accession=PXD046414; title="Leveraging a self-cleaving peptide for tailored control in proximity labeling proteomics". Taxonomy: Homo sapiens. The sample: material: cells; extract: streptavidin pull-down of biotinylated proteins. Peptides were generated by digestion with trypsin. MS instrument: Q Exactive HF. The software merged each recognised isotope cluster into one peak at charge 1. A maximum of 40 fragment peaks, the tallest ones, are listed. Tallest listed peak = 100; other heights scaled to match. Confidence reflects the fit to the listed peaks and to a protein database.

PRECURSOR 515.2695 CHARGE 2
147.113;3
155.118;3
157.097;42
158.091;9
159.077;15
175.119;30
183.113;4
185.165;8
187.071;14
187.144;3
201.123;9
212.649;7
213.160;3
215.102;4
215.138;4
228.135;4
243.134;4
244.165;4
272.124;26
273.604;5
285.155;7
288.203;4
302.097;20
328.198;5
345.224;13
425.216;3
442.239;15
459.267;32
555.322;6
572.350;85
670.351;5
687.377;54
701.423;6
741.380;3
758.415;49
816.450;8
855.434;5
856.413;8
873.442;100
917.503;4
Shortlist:
1) GVDADINGLR (99%)
Chemical formula: C42H72N14O16
Calculated monoisotopic mass: 1028.5251 Da
Error: -0.6 ppm
Matched intensity: 86%
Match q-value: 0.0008
From protein: Keratin, type I cytoskeletal 9 (KRT9, P35527)
Measured neutral mass: 1028.524 Da
Peptide ends: one end was not made by the enzyme
Residues whose order the peaks leave open: G1-V2
Peaks accounted for: 157.097 [b2]; 158.091 [y1-17]; 159.077 [internal-DA-28]; 175.119 [y1]; 187.071 [internal-DA]; 215.102 [internal-VD]; 228.135 [internal-IN]; 272.124 [b3]; 285.155 [internal-ING]; 288.203 [y2]; 302.097 [internal-DAD]; 328.198 [y3-17]; 345.224 [y3]; 442.239 [y4-17]; 459.267 [y4]; 555.322 [y5-17]; 572.350 [y5]; 670.351 [y6-17]; 687.377 [y6]; 758.415 [y7]; 856.413 [y8-17]; 873.442 [y8]